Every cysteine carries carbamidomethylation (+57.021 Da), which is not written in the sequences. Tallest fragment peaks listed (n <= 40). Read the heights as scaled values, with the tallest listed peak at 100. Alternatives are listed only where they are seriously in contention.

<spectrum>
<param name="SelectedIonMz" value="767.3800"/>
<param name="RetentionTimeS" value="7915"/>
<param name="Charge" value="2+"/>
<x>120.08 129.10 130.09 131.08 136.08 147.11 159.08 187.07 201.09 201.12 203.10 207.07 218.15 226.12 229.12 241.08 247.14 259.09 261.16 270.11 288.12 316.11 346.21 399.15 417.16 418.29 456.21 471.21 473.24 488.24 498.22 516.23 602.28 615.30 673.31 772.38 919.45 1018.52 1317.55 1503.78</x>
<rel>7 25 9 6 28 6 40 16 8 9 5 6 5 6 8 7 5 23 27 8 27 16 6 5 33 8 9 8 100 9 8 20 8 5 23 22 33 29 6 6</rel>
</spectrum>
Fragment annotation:
- 147.11: y1
- 261.16: y2
- 473.24: y4
- 602.28: y5
- 673.31: y6
- 772.38: y7
- 919.45: y8
- 1018.52: y9
- 159.08: b2
- 288.12: b3
- 417.16: b4
- 516.23: b5
- 615.30: b6
- 129.10: y1-H2O
- 130.09: y1-NH3
- 456.21: y4-NH3
- 270.11: b3-H2O
- 399.15: b4-H2O
- 498.22: b5-H2O
- 131.08: a2
- 488.24: a5
- 187.07: int. GQ(deam)
- 201.09: int. AE
- 201.12: int. EV-CO
- 229.12: int. EV
- 241.08: int. Q(deam)E-H2O
- 247.14: int. VF
- 259.09: int. Q(deam)E
- 316.11: int. GQ(deam)E
- 346.21: int. VVF
- 120.08: immonium F
Proposed peptide: TGQ(deam)EVVFVAEPDNK
Estimated confidence: probable, 90%
Modified residues: deamidation on Q3 | Formula: C67H104N16O25 | Calculated monoisotopic mass: 1532.7359 Da | Precursor mass error: +6.3 ppm | Matched intensity: 88% | Cleavages seen: 11 of 13 | Protein: Dolichyl-diphosphooligosaccharide--protein glycosyltransferase subunit 2 (RPN2, P04844) | Protein positions: 443-456 | Protein's organism: Homo sapiens | Neutral mass: 1532.745 Da | Order not fixed by the main ion series: T1-G2, P11-D12

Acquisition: Species sampled: Homo sapiens. Sample details: material: eutopic endometrial stromal cells; clinical group: control (no endometriosis); method: SILAC spike-in standard, Q Exactive LC-MS/MS. Digest: trypsin. The experiment used HCD for fragmentation.